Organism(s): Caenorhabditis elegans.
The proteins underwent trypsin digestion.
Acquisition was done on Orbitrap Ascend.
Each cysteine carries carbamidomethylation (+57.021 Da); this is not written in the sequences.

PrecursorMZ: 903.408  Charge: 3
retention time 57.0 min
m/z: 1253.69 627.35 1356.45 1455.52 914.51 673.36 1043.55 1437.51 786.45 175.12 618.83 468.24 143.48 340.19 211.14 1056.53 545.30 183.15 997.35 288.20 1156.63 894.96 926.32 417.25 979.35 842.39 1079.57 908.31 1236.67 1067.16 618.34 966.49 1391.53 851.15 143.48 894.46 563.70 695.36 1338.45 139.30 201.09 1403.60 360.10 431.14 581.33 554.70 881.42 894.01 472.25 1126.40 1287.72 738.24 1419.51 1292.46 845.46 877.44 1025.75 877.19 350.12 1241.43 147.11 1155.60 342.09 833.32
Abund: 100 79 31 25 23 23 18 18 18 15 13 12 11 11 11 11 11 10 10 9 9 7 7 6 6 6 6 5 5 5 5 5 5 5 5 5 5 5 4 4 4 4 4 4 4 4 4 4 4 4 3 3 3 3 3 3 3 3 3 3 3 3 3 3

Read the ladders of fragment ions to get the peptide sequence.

A neutral mass of 2707.202 Da follows from the precursor at m/z 903.408 with charge 3+.

From a start of water plus a proton (19.018), the y ions read from the C-terminal end:
y1 175.12: +156.10 = R
y2 288.20: +113.08 = L/I
y3 417.25: +129.05 = E
y4 545.30: +128.05 = Q
y5 673.36: +128.06 = Q
y6 786.45: +113.09 = L/I
y7 914.51: +128.06 = Q
y8 1043.55: +129.04 = E
y9 1156.63: +113.08 = L/I
y10 1253.69: +97.06 = P
Beyond the last y ion, up to the whole peptide (MH+): 1454.52 = unidentified residues

b series, reading in from the N-terminus, initial value a proton (1.007):
b? 350.12: +349.11 = unidentified residues
b? 738.24: +388.12 = unidentified residues
b? 926.32: +188.08 = perhaps G + M, or S + T (order unknown)
b? 997.35: +71.03 = A
b? 1126.40: +129.05 = E
b? 1241.43: +115.03 = D
b? 1356.45: +115.02 = D
b? 1455.52: +99.07 = V

Combined: [gap 349.11][gap 388.12][gap 188.08]AEDDVPLEQLQQELR. These steps give only the mass of each gap. Any L could be I.

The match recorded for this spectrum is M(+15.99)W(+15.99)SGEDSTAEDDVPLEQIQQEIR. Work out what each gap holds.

- M(+15.99)W(+15.99): calculated 349.110, observed 349.11
- SGED: calculated 388.123, observed 388.12
- ST: calculated 188.080, observed 188.08
The whole peptide comes to 2707.192 Da, against 2707.202 measured.

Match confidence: highly likely
Marked peaks: 175.12 is y(1); 183.15 is int. PL-28; 201.09 is int. AE; 211.14 is int. PL; 288.20 is y(2); 340.19 is int. PLE; 342.09 is int. EDD-18; 350.12 is b(2); 360.10 is int. EDD; 417.25 is y(3); 431.14 is int. AEDD; 468.24 is int. PLEQ; 545.30 is y(4); 581.33 is int. PLEQI; 618.34 is y(10)-18(2+); 618.83 is y(10)-17(2+); 627.35 is y(10)(2+); 673.36 is y(5); 738.24 is b(6); 786.45 is y(6); 908.31 is b(8)-18; 914.51 is y(7); 926.32 is b(8); 979.35 is b(9)-18; 997.35 is b(9); 1043.55 is y(8); 1126.40 is b(10); 1156.63 is y(9); 1241.43 is b(11); 1253.69 is y(10); 1292.46 is b(12)-64; 1338.45 is b(12)-18; 1356.45 is b(12); 1391.53 is b(13)-64; 1437.51 is b(13)-18; 1455.52 is b(13)